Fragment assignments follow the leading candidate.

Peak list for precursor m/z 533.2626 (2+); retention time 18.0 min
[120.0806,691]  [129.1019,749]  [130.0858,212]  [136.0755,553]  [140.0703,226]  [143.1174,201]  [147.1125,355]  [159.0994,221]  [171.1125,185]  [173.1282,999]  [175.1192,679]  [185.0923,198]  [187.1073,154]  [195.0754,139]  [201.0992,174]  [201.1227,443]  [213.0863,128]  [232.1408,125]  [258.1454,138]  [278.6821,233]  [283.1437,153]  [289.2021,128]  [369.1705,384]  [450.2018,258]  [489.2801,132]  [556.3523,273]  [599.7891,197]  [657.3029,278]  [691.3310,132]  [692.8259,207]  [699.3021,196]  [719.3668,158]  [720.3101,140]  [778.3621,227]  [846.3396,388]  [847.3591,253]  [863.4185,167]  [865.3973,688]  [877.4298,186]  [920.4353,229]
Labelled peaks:
175.1192 → y(1) +R
691.3310 → y(7)
778.3621 → y(8) +S
865.3973 → y(9) +S
201.1227 → b(2) +LS
173.1282 → a(2)
Peptide: LSSSSSSSPAR
Estimated probability: 90%
Elemental formula: C41H72N14O19 | Calculated mass: 1064.5098 Da | Precursor mass error: +0.8 ppm | Cleavages seen: 4 of 10 | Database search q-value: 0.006 | Observed mass: 1064.511 Da | Stretches of unproven order: L1-S2, S5-A10

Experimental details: Organism of origin: Arabidopsis thaliana. The digesting enzyme was trypsin. Acquired on Orbitrap Exploris 480 with HCD.